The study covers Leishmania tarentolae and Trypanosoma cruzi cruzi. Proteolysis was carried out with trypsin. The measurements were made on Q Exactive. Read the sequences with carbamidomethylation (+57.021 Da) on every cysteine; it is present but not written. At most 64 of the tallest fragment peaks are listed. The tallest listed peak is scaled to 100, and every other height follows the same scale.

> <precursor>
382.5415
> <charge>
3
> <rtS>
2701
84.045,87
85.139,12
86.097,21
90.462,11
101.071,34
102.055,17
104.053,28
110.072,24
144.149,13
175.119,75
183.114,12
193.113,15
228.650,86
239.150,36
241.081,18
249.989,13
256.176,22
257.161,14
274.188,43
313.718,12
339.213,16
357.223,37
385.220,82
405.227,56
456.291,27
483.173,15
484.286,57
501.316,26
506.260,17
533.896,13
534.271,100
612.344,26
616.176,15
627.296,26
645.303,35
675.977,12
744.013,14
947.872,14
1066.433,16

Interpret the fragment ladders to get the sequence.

The neutral mass is 1144.603 Da for the 3+ precursor at m/z 382.5415.

Reading the y ions from the C-terminus, with water plus a proton (19.018) as the start:
y1 175.119: +156.101 = R
y2 274.188: +99.069 = V
y3 405.227: +131.039 = M
y4 534.271: +129.044 = E
Mass difference, last y ion to MH+: 611.34 = a gap that this step does not resolve

b ladder as read from the N-terminus, with a proton (1.007) as the base:
b2 256.176: +255.169 = a gap that fits R + V (order open)
b3 385.220: +129.044 = E
b4 484.286: +99.066 = V
b5 612.344: +128.058 = Q

Sequence with mass gaps: <gap 255.169>EVQEMVR.

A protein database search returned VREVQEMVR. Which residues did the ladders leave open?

Gap 255.169 -> VR (255.170)
Whole peptide: calculated 1144.602 Da, measured 1144.603.

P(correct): 99%
Labelled peaks: imm(E-H2O) = 84.045 | imm(Q) = 101.071 | imm(E) = 102.055 | imm(M) = 104.053 | y1+ = 175.119 | b3++ = 193.113 | b2-NH3+ = 239.150 | b2+ = 256.176 | y2-NH3+ = 257.161 | y2+ = 274.188 | a3+ = 357.223 | b3+ = 385.220 | y3+ = 405.227 | a4+ = 456.291 | b4+ = 484.286 | y4+ = 534.271 | b5+ = 612.344 | y5-NH3+ = 645.303